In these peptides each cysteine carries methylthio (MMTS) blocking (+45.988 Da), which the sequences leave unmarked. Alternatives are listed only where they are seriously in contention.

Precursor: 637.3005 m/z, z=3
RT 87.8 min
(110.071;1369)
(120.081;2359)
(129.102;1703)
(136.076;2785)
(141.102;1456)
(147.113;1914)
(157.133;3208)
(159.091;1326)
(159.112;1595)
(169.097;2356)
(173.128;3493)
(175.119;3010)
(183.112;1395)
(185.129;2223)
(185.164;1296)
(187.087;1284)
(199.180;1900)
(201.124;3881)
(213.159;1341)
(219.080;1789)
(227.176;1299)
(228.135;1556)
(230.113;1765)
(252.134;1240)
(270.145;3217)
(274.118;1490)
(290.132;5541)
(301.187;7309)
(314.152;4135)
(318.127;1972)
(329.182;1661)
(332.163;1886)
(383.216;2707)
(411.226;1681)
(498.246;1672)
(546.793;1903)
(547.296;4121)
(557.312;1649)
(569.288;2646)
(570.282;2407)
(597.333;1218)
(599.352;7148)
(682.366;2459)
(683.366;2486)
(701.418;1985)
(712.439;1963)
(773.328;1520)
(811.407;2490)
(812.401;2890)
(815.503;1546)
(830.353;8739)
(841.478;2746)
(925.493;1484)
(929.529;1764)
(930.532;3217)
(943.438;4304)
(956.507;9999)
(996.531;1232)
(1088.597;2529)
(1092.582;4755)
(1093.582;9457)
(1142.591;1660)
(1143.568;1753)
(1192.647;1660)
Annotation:
y1+: 147.113
b2+: 228.135
b5+: 557.312
y1-H2O+: 129.102
y3-NH3+: 329.182
imm. Y: 136.076
Best hit: QVMVVPVGPTCDEYAQK [0.60]
Measured neutral mass: 1908.880 Da
Looks chimeric with: MSLLGGGYCISK [z=2] - b2+ 219.080, b3+ 332.163, y7+ 773.328, y8+ 830.353, y9+ 943.438

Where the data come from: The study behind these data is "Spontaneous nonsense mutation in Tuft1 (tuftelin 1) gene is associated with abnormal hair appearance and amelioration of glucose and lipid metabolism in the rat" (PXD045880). The biological material was derived from Rattus norvegicus. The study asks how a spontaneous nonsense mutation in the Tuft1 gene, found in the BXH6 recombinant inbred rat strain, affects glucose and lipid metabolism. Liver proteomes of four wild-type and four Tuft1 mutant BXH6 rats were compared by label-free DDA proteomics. Experimental condition: strain: BXH6 recombinant inbred; material: liver; genotype: Tuft1 nonsense mutant. Digested with trypsin. MS/MS on Orbitrap Exploris 480, fragmentation by HCD.